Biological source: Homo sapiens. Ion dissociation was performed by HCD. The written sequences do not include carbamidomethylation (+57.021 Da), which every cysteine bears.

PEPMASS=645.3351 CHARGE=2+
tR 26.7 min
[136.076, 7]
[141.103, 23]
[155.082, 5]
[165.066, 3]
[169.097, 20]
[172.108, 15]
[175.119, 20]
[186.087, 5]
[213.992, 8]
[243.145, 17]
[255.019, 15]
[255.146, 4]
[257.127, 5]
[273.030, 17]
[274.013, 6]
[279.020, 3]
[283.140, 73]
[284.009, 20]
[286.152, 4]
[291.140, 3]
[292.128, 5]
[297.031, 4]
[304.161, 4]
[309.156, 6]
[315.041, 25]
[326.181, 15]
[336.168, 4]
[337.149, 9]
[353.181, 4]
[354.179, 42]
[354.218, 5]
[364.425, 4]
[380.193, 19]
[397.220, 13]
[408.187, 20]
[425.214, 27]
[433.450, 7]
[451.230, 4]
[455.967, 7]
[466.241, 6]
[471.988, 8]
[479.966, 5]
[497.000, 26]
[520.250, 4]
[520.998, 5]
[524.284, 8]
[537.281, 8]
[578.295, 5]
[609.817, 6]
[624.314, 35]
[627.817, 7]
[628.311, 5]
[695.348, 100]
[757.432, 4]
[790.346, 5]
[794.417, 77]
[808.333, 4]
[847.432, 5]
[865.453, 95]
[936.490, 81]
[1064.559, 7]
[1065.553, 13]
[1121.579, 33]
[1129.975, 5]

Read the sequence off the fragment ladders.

A precursor at m/z 645.3351 with charge 2+ means a neutral mass of 1288.656 Da.

y ladder as read from the C-terminus, with water plus a proton (19.018) as the base:
y1 175.119: +156.101 = R
y3 466.241: +291.122 = possibly Q + Y
y4 537.281: +71.040 = A
y5 624.314: +87.033 = S
y6 695.348: +71.034 = A
y7 794.417: +99.069 = V
y8 865.453: +71.036 = A
y9 936.490: +71.037 = A
y10 1064.559: +128.069 = Q
y11 1121.579: +57.020 = G
The gap from the last y ion to the whole peptide (MH+) is 168.08, which corresponds to possibly A + P

Here is the b series, read from the N-terminus and starting from a proton (1.007):
b2 169.097: +168.090 = possibly A + P
b4 354.179: +185.082 = possibly A + N, or G + Q
b5 425.214: +71.035 = A

Combined: <gap 168.090>GQAAVASA<gap 291.122>R. These steps give only the mass of each gap.

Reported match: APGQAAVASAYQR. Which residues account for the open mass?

AP weighs 168.090, for the gap of 168.090.
YQ weighs 291.122, for the gap of 291.122.
The peptide's calculated mass is 1288.652 Da.

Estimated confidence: confident, 99%
Interpreted peaks: 695.348: y6, 865.453: y8, 936.490: y9, 794.417: y7, 283.140: int. PGQ, 354.179: b4, 624.314: y5, 1121.579: y11, 425.214: b5, 141.103: a2, 408.187: b5-NH3, 169.097: b2, 175.119: y1, 326.181: a4, 397.220: a5, 337.149: b4-NH3, 524.284: int. PGQAAV, 537.281: y4, 136.076: imm Y, 1064.559: y10, 609.817: y12²⁺, 466.241: y3, 155.082: int. PG, 186.087: int. GQ, 292.128: int. YQ, 847.432: y8-H2O, 578.295: b7-NH3, 257.127: int. GQA, 520.250: y4-NH3, 336.168: b4-H2O, 286.152: y2-NH3